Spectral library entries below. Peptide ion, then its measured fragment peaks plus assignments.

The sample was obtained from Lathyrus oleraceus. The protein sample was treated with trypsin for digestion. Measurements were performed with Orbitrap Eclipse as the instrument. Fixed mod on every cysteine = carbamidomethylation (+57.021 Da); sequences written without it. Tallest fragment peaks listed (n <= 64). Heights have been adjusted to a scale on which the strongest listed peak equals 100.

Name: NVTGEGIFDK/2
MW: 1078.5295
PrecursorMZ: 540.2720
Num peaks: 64
84.044 3 Imm-E-H2O
84.081 4 Imm-K-NH3
86.096 5 Imm-L/I
87.055 3 a1
88.039 7 Imm-D
120.081 4 Imm-F
127.087 8
129.102 6 y1-H2O
130.086 4 y1-NH3
131.081 11 internal TG-CO
136.076 15
141.102 12
143.118 3
147.113 6 y1
159.076 4 internal TG
169.097 12
173.129 3 internal VT-CO
175.087 7
186.124 100 a2
197.092 3 b2-NH3
199.108 3
201.124 2 internal VT
214.119 15 b2
227.103 4
233.093 2
244.093 2 internal GEG
262.140 8 y2
296.125 2
306.677 2
314.136 5
315.165 4 b3
335.188 2
345.142 5 internal TGEG
399.224 2
400.267 3
409.209 28 y3
427.220 3
430.230 7
440.216 3
458.226 4
487.579 3
522.291 3 y4
523.244 2
531.271 3 precursor-H2O(2+)
577.300 3
579.315 16 y5
587.283 3
612.347 9
617.814 2
629.294 5
669.369 13
682.337 2
690.348 2 y6-H2O
708.358 6 y6
720.321 4
730.863 5
740.399 2
765.379 28 y7
832.431 8
848.416 5 y8-H2O
866.426 94 y8
957.467 4
975.478 8
1034.504 2
Posterior probability: 99%

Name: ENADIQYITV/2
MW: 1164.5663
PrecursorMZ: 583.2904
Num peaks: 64
84.044 4 Imm-E-H2O
86.096 23 Imm-L/I
118.086 13 y1
120.080 8
129.102 4
136.075 30 Imm-Y
173.128 14
175.119 4
181.499 3
186.087 4 internal NA
187.144 4 internal IT-CO
201.123 15 y2-H2O
215.139 10 internal IT
219.134 100 y2
226.083 13 b2-H2O
242.150 9 internal IQ
244.093 5 b2
249.160 8 internal YI-CO
252.099 4
264.135 3 internal QY-CO
269.125 3
277.156 5 internal YI
292.130 7 internal QY
297.120 9 b3-H2O
301.115 5 internal NAD
314.209 3 y3-H2O
349.116 6
357.178 9 internal DIQ
360.193 3 internal YIT-H2O
366.143 5
378.204 10 internal YIT
388.188 3
405.215 10 internal IQY
412.148 25 b4-H2O
413.132 6 b4-NH3
414.200 4 internal NADI
428.215 3 internal ADIQ
430.159 12 b4
477.275 3 y4-H2O
489.237 5
497.239 10
498.225 4
506.263 3 internal QYIT
508.207 3
515.250 5 a5
520.245 6 internal DIQY
525.233 16 b5-H2O
526.217 4 b5-NH3
542.260 4
543.245 15 b5
566.332 4
569.840 3
591.283 6
619.351 3
653.293 7 b6-H2O
654.279 8 b6-NH3
671.305 20 b6
702.318 3
705.335 3
706.316 3
721.285 3
816.361 13 b7-H2O
817.345 8 b7-NH3
834.372 24 b7
Posterior probability: 99%

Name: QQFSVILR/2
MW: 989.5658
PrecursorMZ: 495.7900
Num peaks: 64
83.060 2
84.044 14 Imm-Q-NH3
84.081 2
86.096 6 Imm-L/I
101.071 5 a1
120.081 32 Imm-F
128.082 8
129.066 14
129.102 2
136.076 2
146.092 5
147.113 2
158.092 2 y1-NH3
159.113 2 internal SV-CO
175.119 20 y1
187.108 2 internal SV
195.077 2
201.124 2
207.113 5 internal FS-CO
211.119 10
212.103 7
217.097 2 internal FS-H2O
222.087 1
223.071 3
235.108 4 internal FS
239.114 17 b2-H2O
240.098 24 b2-NH3
257.125 5 b2
271.177 5 y2-NH3
288.203 14 y2
300.192 1 internal SVI
316.166 3
342.145 3
359.172 2
367.732 2 y6(2+)
370.140 2
384.261 2 y3-NH3
386.183 3 b3-H2O
387.167 6 b3-NH3
401.288 35 y3
404.195 2 b3
422.756 3 y7-H2O(2+)
429.177 2
439.161 2
456.188 9
457.173 2
473.216 1 b4-H2O
474.199 3 b4-NH3
477.777 1
478.272 17
486.785 100 precursor-H2O(2+)
500.356 24 y4
510.235 2
527.261 2
555.257 4
569.377 2 y5-H2O
572.283 4 b5-H2O
587.387 56 y5
685.366 5 b6-H2O
716.445 2 y6-H2O
734.455 79 y6
798.449 1 b7-H2O
845.486 3 y7-NH3
862.513 5 y7
Posterior probability: 99%

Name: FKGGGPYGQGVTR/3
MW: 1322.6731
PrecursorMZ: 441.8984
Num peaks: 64
101.071 3 Imm-Q
115.086 4
120.081 21 Imm-F
127.086 3
129.065 4
129.102 31
130.086 2
136.075 31 Imm-Y
147.113 3
158.092 4 y1-NH3
169.061 5
175.119 19 y1
186.087 8 internal GQ
233.129 5 internal PY-CO
240.134 3 internal GVT-H2O
243.109 3 internal GQG
255.146 3
258.146 3 internal GVT
258.650 7
259.141 15
261.124 3 internal PY
269.125 7 internal GGGP
271.656 12 y5-H2O(2+)
272.648 12 b6(2+)
276.168 28 b2
283.141 4
291.654 3
292.147 7
297.157 3
300.167 7 y6-H2O(2+)
310.152 5
318.146 3 internal GPY
328.162 14
331.669 5
340.182 20
375.236 12 y3
377.186 2
397.220 9
404.194 6
407.205 3
415.231 5 y4-NH3
423.834 3
425.215 6
430.219 3
432.190 9
432.257 100 y4
447.236 43 b5
489.210 4
504.257 9
532.288 3
542.303 4 y5-H2O
543.289 20 y5-NH3
560.313 23 y5
565.278 15
582.300 7
583.287 3
588.278 4
600.311 31 y6-NH3
617.336 68 y6
679.356 6 a7
707.352 11 b7
736.375 2
763.373 8 y7-NH3
780.400 17 y7
Posterior probability: 98%

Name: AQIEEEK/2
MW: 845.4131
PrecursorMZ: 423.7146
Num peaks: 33
84.044 5 Imm-E-H2O
84.081 11 Imm-K-NH3
86.096 10 Imm-L/I
89.071 41
129.102 19 y1-H2O
130.086 8 y1-NH3
147.112 18 y1
166.049 26
183.076 53 b2-NH3
197.129 16
200.102 47 b2
222.706 5
240.134 10
241.081 12 internal EE-H2O
243.133 21 internal IE
258.145 27 y2-H2O
259.092 15 internal EE
276.155 42 y2
349.783 5
354.166 5 internal IEE-H2O
372.176 12 internal IEE
379.190 26 y6-H2O(2+)
387.187 34 y3-H2O
388.135 9 internal EEE
405.198 27 y3
406.689 12
409.878 13
441.766 9
482.220 6
516.230 26 y4-H2O
534.240 37 y4
647.325 100 y5
758.359 29 y6-NH3
Posterior probability: 99%

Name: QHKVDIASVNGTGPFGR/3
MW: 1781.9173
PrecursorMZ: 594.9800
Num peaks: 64
129.102 4
136.076 3
175.119 8 y1
180.102 6
185.165 60
186.124 3
213.160 20
233.132 16
246.156 12
249.098 4 b2-NH3
261.127 21
289.122 7
296.197 3
327.204 5
328.205 5
332.164 6
360.195 38
374.213 6
375.199 8
420.713 3
431.232 7 b8-H2O(2+)
457.242 13
458.260 3
476.261 9 y4
480.764 4 b9-H2O(2+)
489.240 24
513.783 7
518.257 18
522.259 3
523.263 4 y11-NH3(2+)
533.284 15 y5
545.784 10
563.318 17
628.302 6
629.295 5
634.335 9 y6
636.354 3
646.316 46
691.351 20 y7
717.352 94
762.400 3
763.400 7
787.380 3 y8-H2O
788.371 6 y8-NH3
805.394 28 y8
813.405 4
814.340 5
830.436 98
840.419 5
844.424 3
861.464 6 b8-H2O
862.461 7
863.466 8
886.452 6 y9-H2O
887.438 3 y9-NH3
904.461 4 y9
913.472 57
959.481 4
960.486 5
974.468 4 y10-NH3
976.511 10
977.478 100
991.489 6 y10
1090.586 4
Posterior probability: 99%